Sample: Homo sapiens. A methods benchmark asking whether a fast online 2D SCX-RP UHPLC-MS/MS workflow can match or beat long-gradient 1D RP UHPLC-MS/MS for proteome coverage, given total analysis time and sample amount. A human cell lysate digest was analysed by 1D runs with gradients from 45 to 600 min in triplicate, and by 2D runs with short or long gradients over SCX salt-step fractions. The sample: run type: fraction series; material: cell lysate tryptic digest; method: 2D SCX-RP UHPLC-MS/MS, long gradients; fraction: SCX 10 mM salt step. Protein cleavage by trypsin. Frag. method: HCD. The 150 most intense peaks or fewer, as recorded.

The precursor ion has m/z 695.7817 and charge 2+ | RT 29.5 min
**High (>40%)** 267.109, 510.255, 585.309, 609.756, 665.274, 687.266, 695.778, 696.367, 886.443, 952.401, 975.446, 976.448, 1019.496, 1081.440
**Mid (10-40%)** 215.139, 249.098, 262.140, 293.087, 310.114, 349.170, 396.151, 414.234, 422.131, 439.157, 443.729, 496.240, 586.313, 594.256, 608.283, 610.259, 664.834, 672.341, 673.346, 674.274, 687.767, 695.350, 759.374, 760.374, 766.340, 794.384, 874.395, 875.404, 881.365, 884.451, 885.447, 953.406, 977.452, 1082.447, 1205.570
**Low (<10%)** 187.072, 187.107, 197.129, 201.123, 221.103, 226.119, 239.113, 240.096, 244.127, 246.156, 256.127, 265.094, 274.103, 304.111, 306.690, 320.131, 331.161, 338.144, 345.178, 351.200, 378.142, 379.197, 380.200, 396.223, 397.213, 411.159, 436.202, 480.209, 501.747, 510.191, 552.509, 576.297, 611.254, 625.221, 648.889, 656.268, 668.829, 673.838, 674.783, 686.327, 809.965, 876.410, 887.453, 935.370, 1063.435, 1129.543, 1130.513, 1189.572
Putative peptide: (carb)-EHEADTANMSDK [99%]
Modified residues: carbamylation on the N-terminus | Monoisotopic mass: 1389.5467 Da | Matched intensity: 37% | Cleavages seen: 9 of 11 | Measured neutral mass: 1389.549 Da | Residues whose order the peaks leave open: T6-A7, D11-K12
Explained peaks: 244.13 is y2-H2O | 262.14 is y2 | 310.11 is b2 | 331.16 is y3-H2O | 338.14 is int(HEA) | 349.17 is y3 | 411.16 is a3 | 439.16 is b3 | 480.21 is y4 | 510.19 is b4 | 594.26 is y5 | 609.76 is y11^2+ | 610.26 is y11^2+ iso1 | 625.22 is b5 | 687.27 is precursor-NH3^2+ | 687.77 is precursor-NH3^2+ iso1 | 695.78 is precursor^2+ | 766.34 is y7 | 881.37 is y8 | 935.37 is y9-NH3 | 952.40 is y9 | 953.41 is y9 iso1 | 1063.44 is y10-H2O | 1081.44 is y10 | 1082.45 is y10 iso1